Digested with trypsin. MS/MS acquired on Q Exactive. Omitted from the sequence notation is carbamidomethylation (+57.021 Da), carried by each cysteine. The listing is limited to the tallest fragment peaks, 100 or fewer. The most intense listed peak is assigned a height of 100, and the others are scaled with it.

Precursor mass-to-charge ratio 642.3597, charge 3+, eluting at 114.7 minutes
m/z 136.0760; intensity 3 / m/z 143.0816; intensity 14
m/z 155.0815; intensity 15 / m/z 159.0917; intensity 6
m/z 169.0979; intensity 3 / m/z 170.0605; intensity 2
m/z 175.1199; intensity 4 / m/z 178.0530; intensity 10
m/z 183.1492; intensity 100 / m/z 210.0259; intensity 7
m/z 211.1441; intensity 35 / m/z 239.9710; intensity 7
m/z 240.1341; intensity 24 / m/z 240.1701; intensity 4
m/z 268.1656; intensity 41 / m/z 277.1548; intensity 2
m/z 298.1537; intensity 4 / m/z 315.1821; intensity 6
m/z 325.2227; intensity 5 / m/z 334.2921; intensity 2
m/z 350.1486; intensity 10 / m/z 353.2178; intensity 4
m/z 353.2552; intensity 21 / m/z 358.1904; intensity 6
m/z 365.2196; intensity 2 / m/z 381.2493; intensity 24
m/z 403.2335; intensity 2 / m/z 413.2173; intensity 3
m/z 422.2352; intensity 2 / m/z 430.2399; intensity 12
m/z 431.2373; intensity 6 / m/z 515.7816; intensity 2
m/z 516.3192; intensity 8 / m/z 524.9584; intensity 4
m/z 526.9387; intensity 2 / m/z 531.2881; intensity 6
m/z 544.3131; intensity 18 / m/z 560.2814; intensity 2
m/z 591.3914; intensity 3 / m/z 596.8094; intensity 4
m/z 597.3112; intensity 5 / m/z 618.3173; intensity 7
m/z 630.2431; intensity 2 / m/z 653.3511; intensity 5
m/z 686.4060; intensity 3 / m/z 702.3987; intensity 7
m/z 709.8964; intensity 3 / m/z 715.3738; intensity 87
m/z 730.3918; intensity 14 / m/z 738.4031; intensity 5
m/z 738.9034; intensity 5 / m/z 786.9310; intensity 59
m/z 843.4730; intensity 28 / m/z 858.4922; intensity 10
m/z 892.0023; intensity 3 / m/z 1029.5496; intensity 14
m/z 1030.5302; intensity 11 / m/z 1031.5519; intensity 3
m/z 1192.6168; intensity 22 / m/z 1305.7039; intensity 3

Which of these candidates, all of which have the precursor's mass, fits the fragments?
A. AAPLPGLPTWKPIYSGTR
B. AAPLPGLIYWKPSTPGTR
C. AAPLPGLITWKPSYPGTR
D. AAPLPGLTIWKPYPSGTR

B
b and y ion matches: 11 for A, 20 for B, 14 for C and 11 for D.

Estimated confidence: 99%
Explained peaks: {"136.08": "Imm-Y", "143.08": "b2", "155.08": "int PG", "159.09": "Imm-W", "169.10": "int AP", "175.12": "y1", "183.15": "int PL-CO", "211.14": "int PL", "240.13": "b3", "268.17": "int LPG", "277.15": "int IY", "315.18": "y3-H2O", "325.22": "a4", "350.15": "int YW", "353.22": "b4", "358.19": "y7 2+", "365.22": "int PLPG", "381.25": "int LPGL", "413.22": "y4-NH3", "422.24": "y8 2+", "430.24": "y4", "531.29": "y5", "544.31": "int PGLIY", "596.81": "y10 2+", "597.31": "y10 2+ isotope", "618.32": "y6", "653.35": "y11 2+", "709.90": "y12 2+", "715.37": "y7", "730.39": "int PGLIYW", "738.40": "y13 2+", "738.90": "y13 2+ isotope", "786.93": "y14 2+", "843.47": "y8", "892.00": "y16 2+", "1029.55": "y9", "1192.62": "y10", "1305.70": "y11"}